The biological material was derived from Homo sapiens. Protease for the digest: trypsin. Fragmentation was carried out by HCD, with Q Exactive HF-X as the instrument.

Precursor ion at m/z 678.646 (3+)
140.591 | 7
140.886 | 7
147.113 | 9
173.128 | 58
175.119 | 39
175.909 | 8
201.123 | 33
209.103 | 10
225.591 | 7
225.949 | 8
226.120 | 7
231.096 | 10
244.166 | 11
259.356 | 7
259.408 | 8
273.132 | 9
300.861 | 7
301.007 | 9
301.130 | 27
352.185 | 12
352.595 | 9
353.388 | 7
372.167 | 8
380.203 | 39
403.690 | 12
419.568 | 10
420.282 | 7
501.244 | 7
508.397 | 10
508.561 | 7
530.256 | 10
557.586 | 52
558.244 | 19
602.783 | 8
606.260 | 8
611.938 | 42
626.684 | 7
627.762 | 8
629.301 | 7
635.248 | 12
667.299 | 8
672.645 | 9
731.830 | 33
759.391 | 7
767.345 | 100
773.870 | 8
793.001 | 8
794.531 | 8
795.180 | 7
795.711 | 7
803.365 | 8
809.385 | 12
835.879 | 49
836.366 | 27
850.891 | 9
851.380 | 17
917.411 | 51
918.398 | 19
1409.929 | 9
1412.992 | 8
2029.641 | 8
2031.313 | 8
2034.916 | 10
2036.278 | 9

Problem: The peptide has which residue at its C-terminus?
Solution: The residue is arginine (R).

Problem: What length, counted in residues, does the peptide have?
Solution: Number of residues: 17.

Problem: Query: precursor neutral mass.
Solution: 2032.916 Da, obtained as 3 × (m/z − 1.00728).

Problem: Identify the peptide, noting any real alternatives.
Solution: TVYHAEEVQCDGRSFHR
Confidence in the match: 99%

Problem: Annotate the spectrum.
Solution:
| m/z | ion |
|---|---|
| 767.345 | y13^2 |
| 173.128 | a2 |
| 557.586 | y14^3 |
| 917.411 | y15^2 |
| 835.879 | y14^2 |
| 611.938 | y15^3 |
| 175.119 | y1 |
| 380.203 | y6^2 |
| 731.830 | y12^2 |
| 201.123 | b2 |
| 301.130 | internal YH |
| 209.103 | internal HA |
| 273.132 | internal YH-CO |
| 672.645 | p-H2O^3 |
| 667.299 | y11^2 |
| 602.783 | y10^2 |
| 372.167 | internal YHA |
| 759.391 | y6 |
| 501.244 | b4 |